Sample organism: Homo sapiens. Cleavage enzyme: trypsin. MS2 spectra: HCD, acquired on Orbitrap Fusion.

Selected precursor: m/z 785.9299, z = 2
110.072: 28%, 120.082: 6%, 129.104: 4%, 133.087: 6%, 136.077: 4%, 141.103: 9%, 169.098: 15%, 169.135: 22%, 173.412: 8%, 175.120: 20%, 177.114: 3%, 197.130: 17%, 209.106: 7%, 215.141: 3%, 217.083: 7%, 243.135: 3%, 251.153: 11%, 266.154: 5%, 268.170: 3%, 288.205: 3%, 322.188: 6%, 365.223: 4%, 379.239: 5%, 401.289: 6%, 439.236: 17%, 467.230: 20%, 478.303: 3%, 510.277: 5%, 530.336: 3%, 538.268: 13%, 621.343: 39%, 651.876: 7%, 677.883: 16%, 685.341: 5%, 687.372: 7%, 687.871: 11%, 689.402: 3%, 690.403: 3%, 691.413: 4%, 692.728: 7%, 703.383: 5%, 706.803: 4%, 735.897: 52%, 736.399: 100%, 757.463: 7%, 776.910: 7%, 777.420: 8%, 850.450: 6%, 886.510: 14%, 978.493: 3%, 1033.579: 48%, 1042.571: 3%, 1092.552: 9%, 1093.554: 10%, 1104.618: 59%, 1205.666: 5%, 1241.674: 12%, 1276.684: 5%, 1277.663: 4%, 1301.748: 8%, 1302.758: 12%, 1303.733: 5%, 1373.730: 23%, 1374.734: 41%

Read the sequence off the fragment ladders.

Since the precursor at m/z 785.9299 has charge 2+, its neutral mass is 1569.845 Da.

The y-ion series, read from the C-terminus, with a start of 19.018 (water plus a proton):
y1 175.120: +156.102 = R
y2 288.205: +113.085 = L/I
y3 401.289: +113.084 = L/I
y4 530.336: +129.047 = E
y6 757.463: +227.127 = maybe A + R, or L/I + N, or Q + V; order not shown
y7 886.510: +129.047 = E
y8 1033.579: +147.069 = F
y9 1104.618: +71.039 = A
y10 1241.674: +137.056 = H
From the final y ion to the full peptide (MH+): 329.18 = an open gap

b-ion series, N-terminus onward, starting at 1.007 (a proton):
b2 217.083: +216.076 = maybe C + L/I, or D + T, or E + S; order not shown
b4 467.230: +250.147 = maybe H + L/I; order not shown
b5 538.268: +71.038 = A
b6 685.341: +147.073 = F

The complement of y 1241.674 lies 113.10 from b 217.083: L/I

From these steps alone: {216.076}LHAFE{227.127}ELLR. Leu and Ile weigh the same, so both are written L.

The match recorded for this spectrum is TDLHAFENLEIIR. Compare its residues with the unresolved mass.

216.076 Da is TD, whose residues add up to 216.075.
227.127 Da is NL, whose residues add up to 227.127.
Its calculated mass is 1569.815 Da, and the precursor gives 1569.845.

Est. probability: 0.90
Peak assignments:
| m/z | ion |
|---|---|
| 175.120 | y1 |
| 288.205 | y2 |
| 401.289 | y3 |
| 530.336 | y4 |
| 757.463 | y6 |
| 379.239 | y6²⁺ |
| 886.510 | y7 |
| 1033.579 | y8 |
| 1104.618 | y9 |
| 1241.674 | y10 |
| 621.343 | y10²⁺ |
| 677.883 | y11²⁺ |
| 217.083 | b2 |
| 467.230 | b4 |
| 538.268 | b5 |
| 685.341 | b6 |
| 439.236 | a4 |
| 776.910 | precursor-H2O²⁺ |
| 777.420 | precursor-NH3²⁺ |
| 322.188 | int LHA |
| 110.072 | imm H |
| 120.082 | imm F |
Likely interfering peptide: VPPAINQFTQALDR, 2+, precursor 785.43. Ions: b2 197.130, b4 365.223, y6 703.383, y7 850.450, y9 1092.552, y11 1276.684, y12 1373.730